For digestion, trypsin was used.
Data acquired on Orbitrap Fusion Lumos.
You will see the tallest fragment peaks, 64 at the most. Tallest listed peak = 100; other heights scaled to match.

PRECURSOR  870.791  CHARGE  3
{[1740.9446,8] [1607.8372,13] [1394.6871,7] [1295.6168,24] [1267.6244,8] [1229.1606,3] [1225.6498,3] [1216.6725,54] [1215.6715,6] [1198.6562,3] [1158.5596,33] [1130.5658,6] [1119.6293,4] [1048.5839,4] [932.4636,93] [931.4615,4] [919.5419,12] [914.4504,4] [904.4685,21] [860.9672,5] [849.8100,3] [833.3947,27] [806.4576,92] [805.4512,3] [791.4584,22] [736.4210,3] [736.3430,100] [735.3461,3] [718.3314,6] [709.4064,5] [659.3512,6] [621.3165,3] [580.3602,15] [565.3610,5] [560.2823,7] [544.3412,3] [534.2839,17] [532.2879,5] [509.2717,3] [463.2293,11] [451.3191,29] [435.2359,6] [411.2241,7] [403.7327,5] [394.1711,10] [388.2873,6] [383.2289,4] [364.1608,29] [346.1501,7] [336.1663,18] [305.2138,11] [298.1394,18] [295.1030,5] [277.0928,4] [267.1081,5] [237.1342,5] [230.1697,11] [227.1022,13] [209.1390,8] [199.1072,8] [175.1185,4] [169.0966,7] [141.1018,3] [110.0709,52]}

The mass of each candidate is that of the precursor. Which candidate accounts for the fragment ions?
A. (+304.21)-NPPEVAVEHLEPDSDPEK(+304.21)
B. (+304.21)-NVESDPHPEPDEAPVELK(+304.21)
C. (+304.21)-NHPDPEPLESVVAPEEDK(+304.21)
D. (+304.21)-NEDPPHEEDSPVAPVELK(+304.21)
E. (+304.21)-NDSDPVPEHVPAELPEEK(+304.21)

E, peptide (+304.21)-NDSDPVPEHVPAELPEEK(+304.21).

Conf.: high, 99%
Peaks accounted for: 110.0709 = immonium H; 141.1018 = int PA-CO; 169.0966 = int PA; 199.1072 = int PE-CO; 209.1390 = int HV-CO; 227.1022 = int PE; 237.1342 = int HV; 267.1081 = int EH; 298.1394 = int PAE; 305.2138 = cleaved tag; 346.1501 = int PEH-H2O; 364.1608 = int PEH; 403.7327 = y4^2+; 411.2241 = int PAEL; 451.3191 = y1; 463.2293 = int VPEH; 534.2839 = b2; 560.2823 = int PVPEH; 580.3602 = y2; 621.3165 = b3; 659.3512 = int PVPEHV; 709.4064 = y3; 718.3314 = b4-H2O; 736.3430 = b4; 806.4576 = y4; 833.3947 = b5; 904.4685 = a6; 914.4504 = b6-H2O; 919.5419 = y5; 932.4636 = b6; 1048.5839 = y6; 1119.6293 = y7; 1130.5658 = a8; 1158.5596 = b8; 1198.6562 = y8-H2O; 1216.6725 = y8; 1267.6244 = a9; 1295.6168 = b9; 1394.6871 = b10